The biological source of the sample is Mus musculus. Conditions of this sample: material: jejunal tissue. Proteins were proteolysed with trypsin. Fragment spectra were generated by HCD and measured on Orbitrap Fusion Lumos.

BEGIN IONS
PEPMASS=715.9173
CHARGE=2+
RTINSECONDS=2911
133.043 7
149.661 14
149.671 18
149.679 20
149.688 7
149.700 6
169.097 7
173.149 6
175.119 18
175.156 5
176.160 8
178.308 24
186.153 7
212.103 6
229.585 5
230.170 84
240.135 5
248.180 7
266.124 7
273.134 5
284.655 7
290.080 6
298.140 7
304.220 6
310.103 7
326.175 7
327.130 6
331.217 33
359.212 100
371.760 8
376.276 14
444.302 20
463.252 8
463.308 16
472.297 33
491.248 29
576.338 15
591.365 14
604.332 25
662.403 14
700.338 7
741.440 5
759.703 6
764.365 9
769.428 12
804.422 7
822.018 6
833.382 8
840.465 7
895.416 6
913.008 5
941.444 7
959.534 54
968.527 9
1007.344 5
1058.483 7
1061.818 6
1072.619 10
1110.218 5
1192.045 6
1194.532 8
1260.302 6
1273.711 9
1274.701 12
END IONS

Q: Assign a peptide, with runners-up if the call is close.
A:
* (+229.16)-ELPAEAQSK(+229.16): 99%

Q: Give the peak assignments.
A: 359.212 = b1 | 230.170 = cleaved tag | 959.534 = y7 | 472.297 = b2 | 331.217 = a1 | 444.302 = a2 | 463.308 = y2 | 591.365 = y3 | 376.276 = y1 | 662.403 = y4 | 769.428 = b5 | 1072.619 = y8 | 968.527 = b7 | 298.140 = internal-PAE | 840.465 = b6

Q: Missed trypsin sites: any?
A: It has none.